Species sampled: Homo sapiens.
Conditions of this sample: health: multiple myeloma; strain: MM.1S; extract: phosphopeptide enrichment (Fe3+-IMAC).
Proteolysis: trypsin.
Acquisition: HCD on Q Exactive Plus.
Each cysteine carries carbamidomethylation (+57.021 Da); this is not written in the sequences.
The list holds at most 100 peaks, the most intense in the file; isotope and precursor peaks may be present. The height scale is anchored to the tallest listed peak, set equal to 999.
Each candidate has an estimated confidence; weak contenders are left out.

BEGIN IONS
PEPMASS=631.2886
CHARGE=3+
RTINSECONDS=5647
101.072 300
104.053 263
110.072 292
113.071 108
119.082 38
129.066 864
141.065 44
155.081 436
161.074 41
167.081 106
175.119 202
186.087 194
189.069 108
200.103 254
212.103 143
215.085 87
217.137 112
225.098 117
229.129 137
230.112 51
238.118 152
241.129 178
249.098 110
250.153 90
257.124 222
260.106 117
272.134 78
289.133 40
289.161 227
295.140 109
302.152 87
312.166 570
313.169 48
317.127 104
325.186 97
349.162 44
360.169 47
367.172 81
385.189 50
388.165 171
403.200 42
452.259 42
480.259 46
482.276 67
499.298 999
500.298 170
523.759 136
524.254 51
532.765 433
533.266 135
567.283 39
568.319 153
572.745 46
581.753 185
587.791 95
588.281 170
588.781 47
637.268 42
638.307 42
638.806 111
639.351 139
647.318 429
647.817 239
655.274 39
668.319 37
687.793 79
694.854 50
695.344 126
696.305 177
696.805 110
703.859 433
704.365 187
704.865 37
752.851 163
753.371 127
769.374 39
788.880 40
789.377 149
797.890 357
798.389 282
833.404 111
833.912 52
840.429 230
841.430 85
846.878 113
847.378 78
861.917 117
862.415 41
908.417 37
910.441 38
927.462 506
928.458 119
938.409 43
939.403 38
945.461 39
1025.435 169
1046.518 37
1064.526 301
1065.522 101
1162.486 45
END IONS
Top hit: AGAGMITQHSSNAS(+79.97)PINR
ID confidence: very high
Other contenders: -
Modifications: phosphorylation on S14; Formula: C73H123N26O29PS; Theoretical neutral mass: 1890.8408 Da; Precursor mass error: +1.7 ppm; Intensity explained: 76%; Cleavages seen: 11 of 17; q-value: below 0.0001; Protein match: SAFB-like transcription modulator (SLTM, Q9NWH9); Residues: 989-1006; Order not shown by the fragments: A1-G2, T7-Q8, S11-S14, P15-I16
Annotation: y(1) at 175.119 | y(2) at 289.161 | y(4) at 499.298 | y(4)++ at 250.153 | y(8) at 938.409 | y(9) at 1025.435 | y(10) at 1162.486 | y(10)++ at 581.753 | y(12)++ at 696.305 | y(13)++ at 752.851 | y(15)++ at 846.878 | b(2) at 129.066 | b(3) at 200.103 | b(4) at 257.124 | b(5) at 388.165 | y(2)-NH3 at 272.134 | y(4)-NH3 at 482.276 | y(5)-H3PO4 at 568.319 | y(6)-H3PO4 at 639.351 | y(6)-H2O++ at 360.169 | y(8)-H3PO4 at 840.429 | y(9)-H3PO4 at 927.462 | y(10)-H3PO4 at 1064.526 | y(10)-H3PO4++ at 532.765 | y(10)-H2O++ at 572.745 | y(11)-NH3++ at 637.268 | y(12)-H3PO4++ at 647.318 | y(12)-NH3++ at 687.793 | y(13)-H3PO4++ at 703.859 | y(14)-H3PO4++ at 769.374 | y(15)-H3PO4++ at 797.890 | y(16)-H3PO4++ at 833.404 | y(17)-H3PO4++ at 861.917 | b(16)-H3PO4++ at 753.371 | a(2) at 101.072 | a(4) at 229.129 | internal-GM-CO at 161.074 | internal-NA at 186.087 | internal-GM at 189.069 | internal-TQ-H2O at 212.103 | internal-HS at 225.098 | internal-TQ at 230.112 | internal-AGM at 260.106 | internal-GMI at 302.152 | internal-GAGM at 317.127 | internal-PIN at 325.186 | internal-TQH-H2O at 349.162 | internal-TQH at 367.172 | internal-GMIT at 403.200 | internal-ITQH at 480.259 | M immonium at 104.053 | H immonium at 110.072 | y(4) M+1 at 500.298 | y(10)-H3PO4++ M+1 at 533.266 | y(12)-H3PO4++ M+1 at 647.817 | y(12)++ M+1 at 696.805 | y(13)-H3PO4++ M+1 at 704.365 | y(13)-H3PO4++ M+2 at 704.865 | y(15)-H3PO4++ M+1 at 798.389 | y(16)-H3PO4++ M+1 at 833.912 | y(8)-H3PO4 M+1 at 841.430 | y(15)++ M+1 at 847.378 | y(17)-H3PO4++ M+1 at 862.415 | y(9)-H3PO4 M+1 at 928.458 | y(10)-H3PO4 M+1 at 1065.522